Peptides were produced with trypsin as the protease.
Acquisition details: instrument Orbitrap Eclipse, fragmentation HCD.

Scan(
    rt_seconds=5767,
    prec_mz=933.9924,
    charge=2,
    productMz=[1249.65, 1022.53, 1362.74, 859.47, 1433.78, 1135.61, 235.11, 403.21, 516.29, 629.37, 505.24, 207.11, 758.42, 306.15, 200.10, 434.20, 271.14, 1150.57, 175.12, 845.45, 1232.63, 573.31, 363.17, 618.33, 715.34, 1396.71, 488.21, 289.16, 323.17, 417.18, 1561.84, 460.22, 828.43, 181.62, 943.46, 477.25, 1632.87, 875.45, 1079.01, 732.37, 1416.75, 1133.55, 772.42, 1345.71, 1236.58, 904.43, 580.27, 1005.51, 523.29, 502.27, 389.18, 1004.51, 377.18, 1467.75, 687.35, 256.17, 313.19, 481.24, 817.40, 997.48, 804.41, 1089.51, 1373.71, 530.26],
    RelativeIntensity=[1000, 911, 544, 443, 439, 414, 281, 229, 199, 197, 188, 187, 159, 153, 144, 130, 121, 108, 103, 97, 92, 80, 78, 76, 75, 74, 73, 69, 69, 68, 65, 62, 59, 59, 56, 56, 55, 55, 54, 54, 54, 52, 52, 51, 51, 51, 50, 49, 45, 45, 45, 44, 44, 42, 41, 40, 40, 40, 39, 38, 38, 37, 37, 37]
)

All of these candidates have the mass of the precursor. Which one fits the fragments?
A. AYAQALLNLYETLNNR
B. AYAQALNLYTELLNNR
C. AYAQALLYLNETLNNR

B fits best.

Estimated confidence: 99%
Peak identities: 175.12 y1, 289.16 y2, 403.21 y3, 516.29 y4, 629.37 y5, 758.42 y6, 859.47 y7, 1022.53 y8, 1135.61 y9, 1249.65 y10, 1362.74 y11, 1433.78 y12, 1561.84 y13, 1632.87 y14, 235.11 b2, 306.15 b3, 434.20 b4, 505.24 b5, 618.33 b6, 732.37 b7, 845.45 b8, 1004.51 y8-H2O, 1005.51 y8-NH3, 1232.63 y10-NH3, 1345.71 y11-NH3, 1416.75 y12-NH3, 772.42 y13-H2O(2+), 417.18 b4-NH3, 488.21 b5-NH3, 715.34 b7-NH3, 828.43 b8-NH3, 207.11 a2, 477.25 a5, 200.10 internal AQ, 271.14 internal AQA, 313.19 internal QAL, 363.17 internal YAQ
Looks chimeric with: SGPFGQIFRPDNFVFGQSGAGNNWAK, charge 3, m/z 933.45; its peaks: 389.18 b4, 687.35 b7, 817.40 y8, 904.43 y9, 1089.51 y11, 1236.58 y12